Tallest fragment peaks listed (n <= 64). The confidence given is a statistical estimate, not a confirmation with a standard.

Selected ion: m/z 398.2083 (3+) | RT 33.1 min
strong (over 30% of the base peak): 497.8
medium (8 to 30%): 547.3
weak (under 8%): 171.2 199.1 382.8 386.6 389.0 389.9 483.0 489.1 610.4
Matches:
- VVGGFQFSSHK	60%
Neutral mass: 1191.603 Da
What each peak is: 497.8 (y9²⁺), 547.3 (y10²⁺), 171.2 (a2), 199.1 (b2)

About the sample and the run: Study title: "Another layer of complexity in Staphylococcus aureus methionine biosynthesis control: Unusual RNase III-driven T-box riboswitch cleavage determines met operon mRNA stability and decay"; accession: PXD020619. Sample species: Staphylococcus aureus subsp. aureus str. Newman. Experimental condition: strain: Newman; material: cells; medium: chemically defined medium without methionine; treatment: methionine addition after methionine deprivation; dose: 10 mM methionine; time: 60 min after methionine addition; method: Orbitrap Elite, label-free. Cleaved with trypsin. These are CID spectra. Fragments were measured at unit resolution, so match them within 0.5 m/z.